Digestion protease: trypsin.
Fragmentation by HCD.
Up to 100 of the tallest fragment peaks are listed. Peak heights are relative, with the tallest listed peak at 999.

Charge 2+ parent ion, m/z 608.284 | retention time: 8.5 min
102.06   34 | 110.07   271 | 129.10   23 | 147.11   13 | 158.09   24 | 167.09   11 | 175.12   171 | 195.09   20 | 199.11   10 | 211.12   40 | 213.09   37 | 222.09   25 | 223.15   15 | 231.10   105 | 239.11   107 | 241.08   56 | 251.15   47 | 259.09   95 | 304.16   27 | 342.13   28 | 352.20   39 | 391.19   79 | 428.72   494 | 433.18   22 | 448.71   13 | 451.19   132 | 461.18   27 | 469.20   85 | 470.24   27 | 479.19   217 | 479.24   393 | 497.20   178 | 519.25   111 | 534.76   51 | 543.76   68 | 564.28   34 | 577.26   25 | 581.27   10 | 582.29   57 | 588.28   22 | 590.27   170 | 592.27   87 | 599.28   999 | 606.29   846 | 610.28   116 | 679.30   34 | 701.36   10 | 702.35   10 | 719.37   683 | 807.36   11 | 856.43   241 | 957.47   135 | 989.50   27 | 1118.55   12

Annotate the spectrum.
mz,ion
102.06,a1
110.07,imm(H)
158.09,y1-NH3
175.12,y1
211.12,internal-TH-CO
223.15,internal-HL-CO
231.10,a2
239.11,internal-TH
241.08,b2-H2O
251.15,internal-HL
259.09,b2
304.16,y2
342.13,b3-H2O
352.20,internal-THL
391.19,y3
428.72,y7++
469.20,a4
470.24,y8-H2O++
479.19,b4-H2O
479.24,y8++
497.20,b4
519.25,y4
534.76,y9-H2O++
543.76,y9++
582.29,a5
588.28,y5-H2O
592.27,b5-H2O
599.28,parent-H2O++
606.29,y5
610.28,b5
679.30,b6-H2O
701.36,y6-H2O
702.35,y6-NH3
719.37,y6
807.36,b7-H2O
856.43,y7
957.47,y8

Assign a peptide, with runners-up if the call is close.
1) EETHLSQSER [confident]

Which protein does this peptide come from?
Proprotein convertase subtilisin/kexin type 9 (PCSK9, Q8NBP7), residues 84 to 93.

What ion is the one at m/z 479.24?
m/z 479.24, ion y8++, the last 8 residues (THLSQSER), charge 2+.